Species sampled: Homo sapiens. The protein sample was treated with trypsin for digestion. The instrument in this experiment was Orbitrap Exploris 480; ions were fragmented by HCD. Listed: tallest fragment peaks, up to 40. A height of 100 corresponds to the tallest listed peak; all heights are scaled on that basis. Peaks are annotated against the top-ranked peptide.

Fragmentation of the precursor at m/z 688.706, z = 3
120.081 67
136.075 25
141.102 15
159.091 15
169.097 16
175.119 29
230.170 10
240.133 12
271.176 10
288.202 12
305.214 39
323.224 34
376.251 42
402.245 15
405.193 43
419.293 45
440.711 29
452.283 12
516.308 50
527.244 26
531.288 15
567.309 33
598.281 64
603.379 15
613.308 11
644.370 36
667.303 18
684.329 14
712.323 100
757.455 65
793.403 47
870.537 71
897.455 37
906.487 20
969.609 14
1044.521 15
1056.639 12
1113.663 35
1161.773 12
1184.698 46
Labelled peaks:
175.119,y1 +R
288.202,y2 +L
402.245,y3 +N
531.288,y4 +E
644.370,y5 +L
757.455,y6 +L
870.537,y7 +I
969.609,y8 +V
1056.639,y9 +S
1113.663,y10 +G
1184.698,y11 +A
376.251,b1 +[TMTpro]-A
527.244,b2 +C[Trioxidation]
598.281,b3 +A
712.323,b4 +N
271.176,y2-NH3
684.329,a4
141.102,int(PA-CO)
169.097,int(PA)
240.133,int(PAA)
305.214,tag ion
Sequence: [TMTpro]-AC[Trioxidation]ANPAAGSVILLENLR [90%]
Mods: a TMTpro tag on the N-terminus and trioxidation on C2
Formula: C81[13C]7H151N23[15N]2O29S
Theoretical neutral mass: 2063.1006 Da
Share of listed intensity explained: 56%
Bond coverage: 15 of 16
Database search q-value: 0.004
Neutral mass: 2063.096 Da
Order taken from the database: P5-A6